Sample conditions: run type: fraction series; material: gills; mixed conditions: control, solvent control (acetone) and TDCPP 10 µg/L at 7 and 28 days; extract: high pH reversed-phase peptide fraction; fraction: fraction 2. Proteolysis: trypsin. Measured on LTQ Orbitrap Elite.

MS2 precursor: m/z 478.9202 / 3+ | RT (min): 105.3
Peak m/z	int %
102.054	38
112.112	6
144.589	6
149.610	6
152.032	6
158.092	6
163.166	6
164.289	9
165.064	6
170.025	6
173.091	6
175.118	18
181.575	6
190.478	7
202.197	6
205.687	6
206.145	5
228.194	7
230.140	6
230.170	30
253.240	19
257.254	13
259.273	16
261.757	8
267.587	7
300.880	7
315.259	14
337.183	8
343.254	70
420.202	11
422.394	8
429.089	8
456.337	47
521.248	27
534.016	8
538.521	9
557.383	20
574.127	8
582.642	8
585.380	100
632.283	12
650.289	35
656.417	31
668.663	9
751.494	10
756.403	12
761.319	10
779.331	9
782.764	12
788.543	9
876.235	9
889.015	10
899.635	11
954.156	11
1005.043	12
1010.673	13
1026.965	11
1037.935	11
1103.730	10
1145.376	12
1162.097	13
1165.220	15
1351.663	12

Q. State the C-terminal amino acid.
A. Arginine, R.

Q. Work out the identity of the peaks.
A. 102.054 (imm E) | 158.092 (y1-17) | 175.118 (y1) | 230.170 (cleaved tag) | 315.259 (a1) | 343.254 (b1) | 420.202 (y3) | 456.337 (b2) | 521.248 (y4) | 557.383 (a3) | 585.380 (b3) | 632.283 (y5-18) | 650.289 (y5) | 656.417 (b4) | 761.319 (y6-18) | 779.331 (y6)

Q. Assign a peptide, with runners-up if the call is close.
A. (tmt)-LLEAEETNMR 99%

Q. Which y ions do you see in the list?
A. y1, y3, y4, y5 and y6.

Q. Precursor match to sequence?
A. The deviation from the calculated m/z of 478.9202 is 0.0 ppm.

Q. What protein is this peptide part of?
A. Uncharacterized protein (MGAL_10B077567, A0A8B6HIW0), residues 426 to 435; it is shared, with other genes numbering 1.

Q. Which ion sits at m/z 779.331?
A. m/z 779.331 corresponds to y6, i.e. the last 6 residues (EETNMR), charge 1+.